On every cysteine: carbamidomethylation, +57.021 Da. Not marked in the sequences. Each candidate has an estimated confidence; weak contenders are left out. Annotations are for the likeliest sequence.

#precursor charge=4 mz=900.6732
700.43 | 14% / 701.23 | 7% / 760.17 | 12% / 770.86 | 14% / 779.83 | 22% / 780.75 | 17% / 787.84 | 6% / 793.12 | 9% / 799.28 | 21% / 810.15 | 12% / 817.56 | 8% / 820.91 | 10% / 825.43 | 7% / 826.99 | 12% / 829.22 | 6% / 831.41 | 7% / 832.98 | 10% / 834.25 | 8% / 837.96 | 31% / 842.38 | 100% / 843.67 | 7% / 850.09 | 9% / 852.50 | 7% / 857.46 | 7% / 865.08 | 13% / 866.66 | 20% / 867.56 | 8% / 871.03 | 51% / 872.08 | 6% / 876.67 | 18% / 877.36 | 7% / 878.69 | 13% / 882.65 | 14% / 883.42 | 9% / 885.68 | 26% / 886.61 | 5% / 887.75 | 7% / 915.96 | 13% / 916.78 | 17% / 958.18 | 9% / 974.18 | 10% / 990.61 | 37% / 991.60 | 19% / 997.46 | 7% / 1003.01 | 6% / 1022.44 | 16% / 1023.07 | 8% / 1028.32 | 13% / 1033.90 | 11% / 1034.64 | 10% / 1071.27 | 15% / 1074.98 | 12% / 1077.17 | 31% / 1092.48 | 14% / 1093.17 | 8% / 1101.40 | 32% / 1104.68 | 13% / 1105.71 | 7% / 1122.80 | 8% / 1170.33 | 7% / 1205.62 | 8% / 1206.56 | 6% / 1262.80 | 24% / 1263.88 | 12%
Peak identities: [(871.03, "b24+++"), (990.61, "y10"), (1101.40, "b20++"), (1077.17, "y31+++"), (885.68, "y18++"), (1262.80, "y13"), (866.66, "b15++"), (1104.68, "y11"), (810.15, "b14++"), (1263.88, "y13 iso1"), (1205.62, "y12"), (1206.56, "y12 iso1")]
Interpretation: AYHENNGEGHR(+10)DEVIVPDSAHGTNPASASFAGFK(+8)
Assignment confidence: 0.99
Not ruled out: none close
Precursor error: +1.6 ppm; Cleavages seen: 9 of 33; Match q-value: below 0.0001; From protein: Probable glycine dehydrogenase (decarboxylating) subunit 2 (gcvPB, A6QH79); Taxon: Staphylococcus aureus; Measured neutral mass: 3598.664 Da; Residues the ladder does not order: A1-H3, E4-V14, P17-A20, P25-K34

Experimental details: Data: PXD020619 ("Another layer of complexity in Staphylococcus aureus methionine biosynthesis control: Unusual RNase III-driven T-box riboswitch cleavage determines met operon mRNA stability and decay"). The sample was taken from Staphylococcus aureus subsp. aureus str. Newman. Proteins were subjected to digestion with trypsin. Ions fragmented via CID. Low-resolution MS/MS; allow 0.5 m/z on fragment masses.